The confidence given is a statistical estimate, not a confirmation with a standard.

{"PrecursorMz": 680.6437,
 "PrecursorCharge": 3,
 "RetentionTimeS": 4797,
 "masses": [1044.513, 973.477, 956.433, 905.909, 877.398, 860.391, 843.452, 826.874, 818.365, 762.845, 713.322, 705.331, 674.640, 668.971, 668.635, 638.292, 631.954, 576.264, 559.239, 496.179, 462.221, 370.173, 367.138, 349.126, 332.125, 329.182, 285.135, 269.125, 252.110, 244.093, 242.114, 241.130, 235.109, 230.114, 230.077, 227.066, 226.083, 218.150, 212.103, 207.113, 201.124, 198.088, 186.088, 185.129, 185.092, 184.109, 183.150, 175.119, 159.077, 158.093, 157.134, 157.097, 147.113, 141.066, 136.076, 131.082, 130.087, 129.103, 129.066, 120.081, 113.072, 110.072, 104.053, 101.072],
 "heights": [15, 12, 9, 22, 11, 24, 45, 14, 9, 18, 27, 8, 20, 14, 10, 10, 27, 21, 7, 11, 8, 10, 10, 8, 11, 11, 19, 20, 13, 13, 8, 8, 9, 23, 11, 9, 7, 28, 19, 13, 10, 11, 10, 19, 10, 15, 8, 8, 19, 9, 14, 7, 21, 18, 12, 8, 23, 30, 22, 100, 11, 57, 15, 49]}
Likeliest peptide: GATGTQDSFMALFHNDEAK
Probability correct: 0.99
Modified residues: none
Molecular formula: C87H130N24O31S
Precursor mass error: +1.9 ppm
Bonds covered: 14 of 18
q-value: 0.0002
Source protein: Adenylosuccinate lyase (bma-adsl-1, A0A0I9N4H5)
Precursor neutral mass: 2038.909 Da
Peak annotations: 101.072 a2 | 104.053 imm M | 110.072 imm H | 120.081 imm F | 129.066 b2 | 129.103 y1-H2O | 130.087 y1-NH3 | 131.082 internal-TG-CO | 141.066 internal-TG-H2O | 147.113 y1 | 157.134 internal-AL-CO | 159.077 internal-TG | 185.129 internal-AL | 201.124 y2-NH3 | 207.113 internal-SF-CO | 212.103 b3-H2O | 218.150 y2 | 230.077 internal-ND | 230.114 b3 | 235.109 internal-SF | 244.093 internal-QD | 252.110 internal-HN | 269.125 b4-H2O | 285.135 internal-FH | 329.182 y3-H2O | 367.138 internal-HND | 370.173 b5-H2O | 462.221 y4 | 496.179 internal-HNDE | 559.239 y5-NH3 | 576.264 y5 | 674.640 p-H2O+++ | 705.331 y12++ | 713.322 y6 | 762.845 y13++ | 818.365 y14-NH3++ | 826.874 y14++ | 860.391 y7 | 877.398 y15++ | 905.909 y16++ | 956.433 y17++ | 973.477 y8 | 1044.513 y9

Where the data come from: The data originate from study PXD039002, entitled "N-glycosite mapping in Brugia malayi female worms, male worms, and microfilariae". The sample was obtained from Brugia malayi. Proteolysis was carried out with trypsin. Fragment spectra were generated by HCD and measured on Q Exactive.